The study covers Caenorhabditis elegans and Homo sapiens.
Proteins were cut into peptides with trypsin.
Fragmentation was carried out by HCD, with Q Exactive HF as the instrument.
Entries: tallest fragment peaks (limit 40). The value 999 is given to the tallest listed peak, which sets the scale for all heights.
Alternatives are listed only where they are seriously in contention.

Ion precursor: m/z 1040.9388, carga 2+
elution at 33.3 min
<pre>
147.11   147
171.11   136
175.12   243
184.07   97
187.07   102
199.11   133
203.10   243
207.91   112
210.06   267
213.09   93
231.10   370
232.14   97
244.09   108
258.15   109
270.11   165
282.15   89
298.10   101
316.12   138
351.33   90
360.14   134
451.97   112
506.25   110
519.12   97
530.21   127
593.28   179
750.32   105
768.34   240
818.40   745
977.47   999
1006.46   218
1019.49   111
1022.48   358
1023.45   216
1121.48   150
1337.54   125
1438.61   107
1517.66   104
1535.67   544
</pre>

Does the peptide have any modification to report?
No modification to report.

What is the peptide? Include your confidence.
TEEGEPTTDDSTPQSTEEK
Estimated probability: 99%
Close rivals: none in contention

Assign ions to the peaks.
m/z 147.11: y1
m/z 506.25: y4
m/z 593.28: y5
m/z 818.40: y7
m/z 1006.46: y9
m/z 1121.48: y10
m/z 1438.61: y13
m/z 1535.67: y14
m/z 768.34: y14++
m/z 231.10: b2
m/z 360.14: b3
m/z 258.15: y2-H2O
m/z 1517.66: y14-H2O
m/z 213.09: b2-H2O
m/z 203.10: a2
m/z 171.11: int. PT-CO
m/z 187.07: int. EG
m/z 199.11: int. PT
m/z 530.21: int. PTTDD

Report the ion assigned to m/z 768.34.
The peak at m/z 768.34 belongs to y14++, i.e. the last 14 residues (PTTDDSTPQSTEEK), charge 2+.

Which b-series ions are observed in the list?
b2 and b3.